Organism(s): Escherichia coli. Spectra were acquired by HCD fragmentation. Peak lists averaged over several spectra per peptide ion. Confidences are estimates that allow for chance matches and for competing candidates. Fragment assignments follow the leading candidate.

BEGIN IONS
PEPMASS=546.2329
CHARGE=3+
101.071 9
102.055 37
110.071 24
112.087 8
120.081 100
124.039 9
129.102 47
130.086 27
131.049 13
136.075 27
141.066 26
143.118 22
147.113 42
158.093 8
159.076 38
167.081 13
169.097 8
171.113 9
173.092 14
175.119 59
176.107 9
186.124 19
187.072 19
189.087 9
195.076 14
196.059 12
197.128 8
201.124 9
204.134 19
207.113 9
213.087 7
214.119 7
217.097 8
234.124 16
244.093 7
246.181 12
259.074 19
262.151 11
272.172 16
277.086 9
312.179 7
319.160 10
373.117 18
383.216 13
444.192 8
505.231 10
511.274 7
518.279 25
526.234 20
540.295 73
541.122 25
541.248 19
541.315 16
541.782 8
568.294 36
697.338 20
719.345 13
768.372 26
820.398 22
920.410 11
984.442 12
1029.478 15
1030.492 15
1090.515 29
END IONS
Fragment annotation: 175.119 is y1 +R; 312.179 is y2 +H; 383.216 is y3 +A; 511.274 is y4 +Q; 568.294 is y5 +G; 697.338 is y6 +E; 768.372 is y7 +A; 277.086 is b2 +EM[Oxidation]; 158.093 is y1-NH3; 213.087 is b2-CH4SO; 259.074 is b2-H2O; 373.117 is b3-H2O; 102.055 is a1; 101.071 is imm(Q); 110.071 is imm(H); 112.087 is imm(R-NH3); 120.081 is imm(F)
Possible sequences:
1) EM[Oxidation]NVFCEAEGQAHR (confidence 99%)
Modified residues: oxidation on M2; Elemental formula: C66H101N21O24S2; Share of listed intensity explained: 33%; Taxon: Escherichia coli; Order not shown by the fragments: E1-M2, N3-E7